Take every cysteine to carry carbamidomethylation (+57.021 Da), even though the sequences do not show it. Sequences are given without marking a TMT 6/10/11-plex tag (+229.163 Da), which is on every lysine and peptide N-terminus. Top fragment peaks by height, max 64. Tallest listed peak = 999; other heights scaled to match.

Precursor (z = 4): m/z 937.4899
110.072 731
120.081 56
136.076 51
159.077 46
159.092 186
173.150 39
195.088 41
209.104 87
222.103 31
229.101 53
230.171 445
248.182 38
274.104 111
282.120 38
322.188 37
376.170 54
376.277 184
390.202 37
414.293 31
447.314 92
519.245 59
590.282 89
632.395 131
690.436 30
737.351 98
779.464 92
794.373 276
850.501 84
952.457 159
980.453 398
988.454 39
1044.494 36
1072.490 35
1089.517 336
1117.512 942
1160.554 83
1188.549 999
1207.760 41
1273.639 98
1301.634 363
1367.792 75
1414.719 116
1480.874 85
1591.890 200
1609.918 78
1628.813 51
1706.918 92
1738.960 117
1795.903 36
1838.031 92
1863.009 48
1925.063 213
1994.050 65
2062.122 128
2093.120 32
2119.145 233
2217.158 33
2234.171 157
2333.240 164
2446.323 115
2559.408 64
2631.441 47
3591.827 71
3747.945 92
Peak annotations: 110.072 = Imm-H, 120.081 = Imm-F, 159.092 = Imm-W, 195.088 = GH internal, 209.104 = HA internal, 230.171 = cleaved tag, 282.120 = GHS internal, 322.188 = HAI internal, 376.277 = y1, 390.202 = b1, 447.314 = y2, 519.245 = b2, 590.282 = b3, 632.395 = y4, 737.351 = b4, 779.464 = y5, 794.373 = b5, 850.501 = y6, 952.457 = a6, 980.453 = b6, 1089.517 = a7, 1117.512 = b7, 1160.554 = a8, 1188.549 = b8, 1207.760 = y7, 1273.639 = a9, 1301.634 = b9, 1367.792 = y8, 1414.719 = b10, 1480.874 = y9, 1609.918 = y10, 1628.813 = b12, 1738.960 = y11, 1838.031 = y12, 1925.063 = y13, 2062.122 = y14, 2119.145 = y15, 2217.158 = y16-NH3, 2234.171 = y16, 2333.240 = y17, 2446.323 = y18, 2559.408 = y19
Candidate: CEAFGWHAIIVDGHSVEELCKAFGQAK
Confidence: secure
Mods: only the fixed ones
Formula: C160[13C]12H263N40[15N]3O46S2
Error: -0.3 ppm
Matched intensity: 86%
Bonds covered: 25 of 26
Order not fixed by the main ion series: G24-Q25

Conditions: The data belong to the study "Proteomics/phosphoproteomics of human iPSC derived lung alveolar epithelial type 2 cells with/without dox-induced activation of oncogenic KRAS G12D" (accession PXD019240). Source organism: Homo sapiens. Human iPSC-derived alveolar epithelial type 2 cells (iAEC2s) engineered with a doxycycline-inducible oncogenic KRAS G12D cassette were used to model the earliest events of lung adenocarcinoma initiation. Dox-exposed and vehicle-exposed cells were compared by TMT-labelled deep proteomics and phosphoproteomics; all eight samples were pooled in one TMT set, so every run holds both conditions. Experimental condition: strain: iPSC line with NKX2-1 GFP and SFTPC tdTomato reporters; material: iPSC-derived alveolar epithelial type 2 cells; genotype: doxycycline-inducible KRAS G12D in AAVS1; extract: whole proteome; tmt mix: doxycycline vs vehicle. Digestion of the proteins employed trypsin. Acquired on Q Exactive HF-X. These are deconvoluted peaks, so an ion of higher charge, the precursor included, can appear at its 1+ m/z.